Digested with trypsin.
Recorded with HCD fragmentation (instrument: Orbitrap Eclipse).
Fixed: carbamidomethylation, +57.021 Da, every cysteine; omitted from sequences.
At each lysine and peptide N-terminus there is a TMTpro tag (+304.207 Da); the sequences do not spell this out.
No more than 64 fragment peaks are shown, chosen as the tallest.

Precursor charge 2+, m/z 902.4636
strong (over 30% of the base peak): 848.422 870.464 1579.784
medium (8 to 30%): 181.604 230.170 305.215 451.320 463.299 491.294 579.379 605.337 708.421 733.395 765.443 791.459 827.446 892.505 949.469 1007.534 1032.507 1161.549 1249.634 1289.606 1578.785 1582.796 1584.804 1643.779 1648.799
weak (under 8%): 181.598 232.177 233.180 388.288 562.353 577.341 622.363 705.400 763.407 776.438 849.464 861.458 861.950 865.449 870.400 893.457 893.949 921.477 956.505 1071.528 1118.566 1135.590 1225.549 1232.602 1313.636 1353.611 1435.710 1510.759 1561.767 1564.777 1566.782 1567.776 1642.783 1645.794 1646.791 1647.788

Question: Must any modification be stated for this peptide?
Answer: Yes. Modification entry: oxidation on M6.

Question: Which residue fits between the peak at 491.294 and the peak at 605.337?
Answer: Gap 114.043: asparagine (N), residue mass 114.043.

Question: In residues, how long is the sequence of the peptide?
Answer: 9 residues in total.

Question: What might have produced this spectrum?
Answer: {"WNQDTM[Oxidation]EQK": 0.99}

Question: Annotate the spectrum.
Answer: y1 +K (451.320), y2 +Q (579.379), y3 +E (708.421), y5 +TM[Oxidation] (956.505), y6 +D (1071.528), y8 +NQ (1313.636), b1 +W (491.294), b2 +N (605.337), b3 +Q (733.395), b4 +D (848.422), b5 +T (949.469), b7 +M[Oxidation]E (1225.549), b8 +Q (1353.611), y2-NH3 (562.353), y4-CH4SO (791.459), y5-CH4SO (892.505), y6-CH4SO (1007.534), y7-CH4SO (1135.590), y8-CH4SO (1249.634), b6-CH4SO (1032.507), b7-CH4SO (1161.549), b8-CH4SO (1289.606), a1 (463.299), a2 (577.341), a3 (705.400), a5 (921.477), parent-CH4SO^2+ (870.464), parent-H2O^2+ (893.457), parent-NH3^2+ (893.949), tag ion (305.215)